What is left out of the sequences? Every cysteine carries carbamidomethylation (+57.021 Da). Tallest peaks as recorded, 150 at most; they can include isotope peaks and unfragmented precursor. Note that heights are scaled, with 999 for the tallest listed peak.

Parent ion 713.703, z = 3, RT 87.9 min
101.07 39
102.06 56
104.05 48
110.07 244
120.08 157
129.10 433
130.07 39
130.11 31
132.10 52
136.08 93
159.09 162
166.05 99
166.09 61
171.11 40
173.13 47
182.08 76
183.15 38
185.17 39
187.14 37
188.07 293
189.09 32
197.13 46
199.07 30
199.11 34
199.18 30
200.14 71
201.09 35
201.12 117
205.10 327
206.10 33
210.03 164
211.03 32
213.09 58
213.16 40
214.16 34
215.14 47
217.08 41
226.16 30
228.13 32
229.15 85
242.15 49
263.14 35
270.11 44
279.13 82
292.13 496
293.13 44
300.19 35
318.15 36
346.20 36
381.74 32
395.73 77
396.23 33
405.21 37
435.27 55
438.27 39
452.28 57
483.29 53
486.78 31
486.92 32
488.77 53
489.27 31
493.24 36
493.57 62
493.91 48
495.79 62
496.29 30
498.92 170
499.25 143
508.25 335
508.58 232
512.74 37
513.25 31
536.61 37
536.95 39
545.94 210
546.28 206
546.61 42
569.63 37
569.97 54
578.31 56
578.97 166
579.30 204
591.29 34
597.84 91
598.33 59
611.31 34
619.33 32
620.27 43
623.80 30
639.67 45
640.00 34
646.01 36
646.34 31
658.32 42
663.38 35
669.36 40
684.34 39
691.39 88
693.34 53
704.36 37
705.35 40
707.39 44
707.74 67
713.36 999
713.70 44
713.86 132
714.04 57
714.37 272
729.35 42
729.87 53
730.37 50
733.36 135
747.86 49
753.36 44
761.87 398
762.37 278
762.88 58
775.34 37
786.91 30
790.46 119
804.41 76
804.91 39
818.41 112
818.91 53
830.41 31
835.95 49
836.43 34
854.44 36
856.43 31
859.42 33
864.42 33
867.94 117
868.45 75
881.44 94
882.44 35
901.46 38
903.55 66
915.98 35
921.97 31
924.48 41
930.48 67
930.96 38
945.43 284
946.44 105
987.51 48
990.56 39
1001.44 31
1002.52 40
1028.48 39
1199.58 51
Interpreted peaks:
205.10,y1 +W
292.13,y2 +S
405.21,y3 +I
597.84,y10(2+)
217.08,b2 +DT
620.27,b6
733.36,b7 +L
830.41,b8 +P
945.43,b9 +D
693.34,b13(2+)
761.87,b14(2+) +H
818.41,b15(2+) +I
867.94,b16(2+) +V
199.07,b2-H2O
270.11,b3-H2O
669.36,b7-CH4SO
881.44,b9-CH4SO
512.74,b10-H2O(2+)
753.36,b14-NH3(2+)
859.42,b16-NH3(2+)
915.98,b17-NH3(2+)
189.09,a2
713.70,precursor(3+)
300.19,int. VIS
318.15,int. GM[Oxidation]L
578.31,int. PKNTH
691.39,int. PKNTHI
104.05,M immonium
110.07,H immonium
159.09,W immonium
206.10,y1 M+1
293.13,y2 M+1
513.25,b10-H2O(2+) M+1
598.33,y10(2+) M+1
714.04,precursor(3+) M+1
762.37,b14(2+) M+1
762.88,b14(2+) M+2
818.91,b15(2+) M+1
882.44,b9-CH4SO M+1
946.44,b9 M+1
Top candidate: DTAKGM[Oxidation]LPDPKNTHIVISW (0.99)
Intensity explained: 32%; Cleavages seen: 11 of 18; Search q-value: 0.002; From protein: ADP/ATP translocase 2 (SLC25A5, P05141); Position in protein: 196-214; Organism: Homo sapiens; Order not fixed by the main ion series: D1-T2, A3-M6, P10-T13

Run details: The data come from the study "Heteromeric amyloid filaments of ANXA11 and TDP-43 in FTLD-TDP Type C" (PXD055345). Source species: Homo sapiens. Recorded for this sample: material: prefrontal cortex, sarkosyl-insoluble filament extract; clinical group: FTLD-TDP type C; extract: sarkosyl-insoluble, chymotrypsin digest; fraction: 3. Proteins were cut into peptides with chymotrypsin. Recorded with HCD fragmentation (instrument: Q Exactive Plus).